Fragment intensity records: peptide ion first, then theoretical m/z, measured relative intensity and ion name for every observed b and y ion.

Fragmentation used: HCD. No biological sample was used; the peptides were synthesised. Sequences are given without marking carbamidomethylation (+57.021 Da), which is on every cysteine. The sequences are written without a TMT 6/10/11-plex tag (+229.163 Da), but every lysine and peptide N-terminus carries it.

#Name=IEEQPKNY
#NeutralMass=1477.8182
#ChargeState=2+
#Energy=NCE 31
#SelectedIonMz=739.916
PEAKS
182.081;3 (y1+)
343.254;28 (b1+)
472.297;30 (b2+)
592.358;30 (b6++)
601.339;40 (b3+)
649.379;44 (b7++)
653.382;6 (y3+)
729.398;72 (b4+)
750.435;100 (y4+)
826.451;5 (b5+)
878.493;16 (y5+)
1007.536;18 (y6+)
1136.578;34 (y7+)

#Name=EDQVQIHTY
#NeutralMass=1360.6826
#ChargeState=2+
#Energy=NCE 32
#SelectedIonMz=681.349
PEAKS
182.081;1 (y1+)
283.129;4 (y2+)
359.213;2 (b1+)
420.188;14 (y3+)
474.240;11 (b2+)
533.272;2 (y4+)
540.288;22 (b7++)
590.812;19 (b8++)
602.298;27 (b3+)
661.330;1 (y5+)
701.367;32 (b4+)
829.425;100 (b5+)
888.457;1 (y7+)
942.509;74 (b6+)
1079.568;3 (b7+)

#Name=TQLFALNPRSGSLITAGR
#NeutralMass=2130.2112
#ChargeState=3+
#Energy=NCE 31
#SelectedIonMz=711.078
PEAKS
175.119;67 (y1+)
303.178;8 (y3+)
331.218;36 (b1+)
404.225;19 (y4+)
459.276;25 (b2+)
517.309;14 (y5+)
557.820;58 (y11++)
572.361;47 (b3+)
635.877;39 (b9++)
671.383;19 (y13++)
706.902;36 (y14++)
717.425;8 (y7+)
719.429;44 (b4+)
774.447;31 (y8+)
780.436;47 (y15++)
790.466;89 (b5+)
807.962;61 (b13++)
836.978;53 (y16++)
861.479;58 (y9+)
864.504;81 (b14++)
901.008;89 (y17++)
903.550;56 (b6+)
915.028;72 (b15++)
950.546;67 (b16++)
979.057;100 (b17++)
1017.593;67 (b7+)

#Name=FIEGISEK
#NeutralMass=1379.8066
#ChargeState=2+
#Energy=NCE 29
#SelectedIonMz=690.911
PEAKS
376.276;45 (y1+)
377.239;79 (b1+)
490.323;58 (b2+)
505.318;15 (y2+)
592.350;69 (y3+)
619.365;87 (b3+)
676.387;27 (b4+)
705.434;15 (y4+)
762.456;100 (y5+)
789.471;50 (b5+)
876.503;15 (b6+)
891.498;69 (y6+)
1004.583;78 (y7+)
1005.545;38 (b7+)

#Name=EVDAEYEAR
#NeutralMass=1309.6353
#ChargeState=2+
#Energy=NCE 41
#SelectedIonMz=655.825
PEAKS
175.119;70 (y1+)
246.156;100 (y2+)
359.213;47 (b1+)
375.199;5 (y3+)
458.281;15 (b2+)
538.262;30 (y4+)
573.308;74 (b3+)
644.345;35 (b4+)
667.305;4 (y5+)
738.342;61 (y6+)
773.388;73 (b5+)
853.369;9 (y7+)
936.451;17 (b6+)
952.437;14 (y8+)
1065.494;10 (b7+)

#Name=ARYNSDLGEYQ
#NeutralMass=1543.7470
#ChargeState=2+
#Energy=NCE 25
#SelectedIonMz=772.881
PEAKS
147.076;36 (y1+)
301.207;2 (b1+)
310.140;52 (y2+)
411.227;1 (b5++)
439.182;2 (y3+)
457.308;3 (b2+)
468.740;71 (b6++)
496.204;5 (y4+)
525.282;13 (b7++)
553.793;5 (b8++)
609.288;16 (y5+)
618.315;86 (b9++)
620.372;1 (b3+)
699.846;100 (b10++)
734.415;3 (b4+)
811.347;1 (y7+)
821.447;2 (b5+)
936.474;19 (b6+)
1049.558;6 (b7+)
1106.579;4 (b8+)
1235.622;24 (b9+)
1398.685;13 (b10+)